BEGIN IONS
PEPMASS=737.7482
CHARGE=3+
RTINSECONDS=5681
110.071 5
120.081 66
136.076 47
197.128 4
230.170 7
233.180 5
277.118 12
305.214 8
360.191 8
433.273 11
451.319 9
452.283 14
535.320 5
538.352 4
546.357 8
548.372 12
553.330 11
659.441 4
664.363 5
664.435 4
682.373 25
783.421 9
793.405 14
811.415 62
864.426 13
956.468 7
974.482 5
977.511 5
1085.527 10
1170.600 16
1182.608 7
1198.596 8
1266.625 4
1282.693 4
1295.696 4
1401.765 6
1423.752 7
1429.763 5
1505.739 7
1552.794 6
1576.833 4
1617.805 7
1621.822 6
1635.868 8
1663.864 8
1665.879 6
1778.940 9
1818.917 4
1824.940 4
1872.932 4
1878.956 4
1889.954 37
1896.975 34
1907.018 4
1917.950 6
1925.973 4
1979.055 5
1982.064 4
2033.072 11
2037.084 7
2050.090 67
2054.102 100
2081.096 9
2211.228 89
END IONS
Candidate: none found

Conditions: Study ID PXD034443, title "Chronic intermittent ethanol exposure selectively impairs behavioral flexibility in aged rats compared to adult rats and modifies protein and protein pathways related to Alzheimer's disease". Organism: Rattus norvegicus. Sample conditions: material: hippocampus; time: aged (70 weeks old at start); tmt mix: ethanol gavage and water gavage rats; fraction: 23. Digest: trypsin. Spectra from Q Exactive HF.